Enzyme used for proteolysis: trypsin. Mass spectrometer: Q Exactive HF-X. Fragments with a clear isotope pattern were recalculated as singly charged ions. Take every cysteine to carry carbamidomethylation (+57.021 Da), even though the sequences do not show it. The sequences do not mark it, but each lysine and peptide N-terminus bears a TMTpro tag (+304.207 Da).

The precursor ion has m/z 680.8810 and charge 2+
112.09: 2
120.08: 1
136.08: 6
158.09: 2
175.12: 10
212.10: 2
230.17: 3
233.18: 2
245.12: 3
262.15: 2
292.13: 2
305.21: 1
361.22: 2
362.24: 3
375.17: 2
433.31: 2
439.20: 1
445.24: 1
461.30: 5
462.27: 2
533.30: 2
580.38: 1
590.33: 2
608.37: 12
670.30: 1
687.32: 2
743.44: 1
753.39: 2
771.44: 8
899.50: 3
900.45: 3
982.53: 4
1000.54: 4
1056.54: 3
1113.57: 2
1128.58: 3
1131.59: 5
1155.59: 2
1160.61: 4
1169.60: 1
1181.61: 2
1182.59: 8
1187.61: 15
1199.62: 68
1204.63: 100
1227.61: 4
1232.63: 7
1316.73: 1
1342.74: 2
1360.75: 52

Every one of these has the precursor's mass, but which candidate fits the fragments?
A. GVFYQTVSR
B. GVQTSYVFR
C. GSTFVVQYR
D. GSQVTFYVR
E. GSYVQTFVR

A, that is, GVFYQTVSR. Compare the matched b and y ions: 13 for A, 4 for B, 2 for C, 2 for D and 2 for E.

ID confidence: 0.99
Peak labels:
112.09	imm R-NH3
120.08	imm F
136.08	imm Y
158.09	y1-NH3
175.12	y1
245.12	y2-NH3
262.15	y2
305.21	cleaved tag
361.22	y3
362.24	b1
433.31	a2
439.20	FYQ internal
445.24	y4-NH3
461.30	b2
462.27	y4
580.38	a3
590.33	y5
608.37	b3
743.44	a4
753.39	y6
771.44	b4
899.50	b5
900.45	y7
982.53	b6-H2O
1000.54	b6
1360.75	p